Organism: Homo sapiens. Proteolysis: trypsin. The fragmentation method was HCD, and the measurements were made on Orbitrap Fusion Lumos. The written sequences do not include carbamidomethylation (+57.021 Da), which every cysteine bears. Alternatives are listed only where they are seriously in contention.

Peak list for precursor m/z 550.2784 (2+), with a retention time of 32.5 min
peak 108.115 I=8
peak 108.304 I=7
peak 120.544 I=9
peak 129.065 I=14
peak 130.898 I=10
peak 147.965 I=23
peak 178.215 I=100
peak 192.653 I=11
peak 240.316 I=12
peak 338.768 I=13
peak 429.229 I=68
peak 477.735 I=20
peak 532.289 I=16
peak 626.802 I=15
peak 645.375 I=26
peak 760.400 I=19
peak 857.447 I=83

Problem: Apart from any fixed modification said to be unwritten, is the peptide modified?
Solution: Yes, modified as follows: a diglycine remnant of ubiquitin on K7.

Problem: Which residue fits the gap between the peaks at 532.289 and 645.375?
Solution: Observed difference: 113.086. Matching residue: leucine or isoleucine (L/I). Residue mass: 113.084.

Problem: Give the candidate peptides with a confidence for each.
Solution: GANPDLK[+114.0429]DR
Certainty: secure, 99%
Runners-up: -

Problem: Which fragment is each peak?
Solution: 857.45 -> y6+ | 429.23 -> y6++ | 645.38 -> y4+ | 477.74 -> y7-NH3++ | 760.40 -> y5+ | 532.29 -> y3+ | 129.07 -> b2+

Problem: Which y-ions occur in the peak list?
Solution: y3, y4, y5 and y6.

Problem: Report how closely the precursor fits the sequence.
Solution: The error is +0.4 ppm relative to the theoretical m/z of 550.2782.

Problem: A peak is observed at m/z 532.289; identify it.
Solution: It is y3+ at m/z 532.289: the last 3 residues (KDR), charge 1+.